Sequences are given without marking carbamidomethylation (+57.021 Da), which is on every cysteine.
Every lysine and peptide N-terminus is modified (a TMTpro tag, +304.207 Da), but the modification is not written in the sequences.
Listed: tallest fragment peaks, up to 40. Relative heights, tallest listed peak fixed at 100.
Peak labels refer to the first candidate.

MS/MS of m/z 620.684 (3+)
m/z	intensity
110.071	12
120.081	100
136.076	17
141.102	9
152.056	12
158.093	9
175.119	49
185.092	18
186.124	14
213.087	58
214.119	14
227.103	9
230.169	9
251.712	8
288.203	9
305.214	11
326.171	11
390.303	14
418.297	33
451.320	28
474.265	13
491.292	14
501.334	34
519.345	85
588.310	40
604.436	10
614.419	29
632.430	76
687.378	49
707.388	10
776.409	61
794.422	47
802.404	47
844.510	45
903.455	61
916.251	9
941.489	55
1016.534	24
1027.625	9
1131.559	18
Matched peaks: 175.119 (y1+); 474.265 (y4+); 588.310 (y5+); 687.378 (y6+); 802.404 (y7+); 903.455 (y8+); 1016.534 (y9+); 1131.559 (y10+); 418.297 (b1+); 519.345 (b2+); 632.430 (b3+); 844.510 (b5+); 158.093 (y1-NH3+); 501.334 (b2-H2O+); 614.419 (b3-H2O+); 390.303 (a1+); 604.436 (a3+); 185.092 (PD-CO internal); 186.124 (VN-CO internal); 213.087 (PD internal); 214.119 (VN internal); 326.171 (IPD internal); 305.214 (whole tag)
Peptide: ITIPDLTDVNAIDR (99%)
Molecular formula: C75[13C]7H139N19[15N]2O27
Theoretical neutral mass: 1859.0325 Da
Intensity explained: 64%
Bond coverage: 11 of 13
Protein: Gamma-aminobutyric acid receptor subunit beta-2 (Gabrb2, P63138)
Order not fixed by the main ion series: A11-D13

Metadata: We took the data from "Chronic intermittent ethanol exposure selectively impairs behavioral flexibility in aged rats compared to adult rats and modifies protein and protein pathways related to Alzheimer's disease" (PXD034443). The sample analysed here came from Rattus norvegicus. Experimental condition: material: hippocampus; time: young adult (8 weeks old at start); extract: phosphopeptide enrichment; tmt mix: ethanol gavage and water gavage rats; fraction: 10. The digesting enzyme was trypsin. Mass spectrometer used: Q Exactive HF.